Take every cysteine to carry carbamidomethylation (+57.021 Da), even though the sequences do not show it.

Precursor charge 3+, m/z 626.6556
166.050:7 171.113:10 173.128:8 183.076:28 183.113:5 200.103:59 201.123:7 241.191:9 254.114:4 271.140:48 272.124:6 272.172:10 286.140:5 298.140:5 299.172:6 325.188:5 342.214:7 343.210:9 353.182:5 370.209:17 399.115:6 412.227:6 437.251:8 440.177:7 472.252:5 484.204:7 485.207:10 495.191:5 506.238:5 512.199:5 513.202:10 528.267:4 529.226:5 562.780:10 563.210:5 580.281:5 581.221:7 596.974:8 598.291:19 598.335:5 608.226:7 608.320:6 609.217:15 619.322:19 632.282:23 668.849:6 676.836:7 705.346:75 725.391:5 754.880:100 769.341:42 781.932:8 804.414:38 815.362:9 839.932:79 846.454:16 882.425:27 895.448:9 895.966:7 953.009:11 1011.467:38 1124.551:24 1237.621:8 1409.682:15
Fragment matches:
754.880  y13 2+
839.932  y15 2+
705.346  y12 2+
200.103  b2
271.140  b3
769.341  y6
804.414  y14 2+
1011.467  y8
183.076  b2-NH3
882.425  y7
1124.551  y9
632.282  y5
619.322  y10 2+
370.209  b4
1409.682  y12
562.780  y9 2+
171.113  internal-AV
272.172  y2
343.210  y3
895.448  y16-NH3 2+
676.836  y11 2+
342.214  a4
272.124  internal-VGD
299.172  internal-QAV
286.140  internal-GDL
472.252  y4
506.238  y8 2+
298.140  internal-EAP
353.182  b4-NH3
254.114  b3-NH3
Leading candidate: AQAVVGDLLELHCEAPR
How sure: 0.99
Could also be: none found
Modifications: only the fixed ones | Molecular formula: C80H132N24O26S | Precursor error: -0.8 ppm | Share of listed intensity explained: 74% | Backbone bonds with an ion: 14 of 16 | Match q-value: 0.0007 | Neutral mass: 1876.945 Da | Residues whose order the peaks leave open: A1-Q2, P16-R17

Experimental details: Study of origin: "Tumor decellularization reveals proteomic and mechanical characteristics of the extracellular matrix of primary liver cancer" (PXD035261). Organism(s): Homo sapiens. Cleaved with trypsin. The fragmentation method was HCD, and the measurements were made on Orbitrap Fusion Lumos.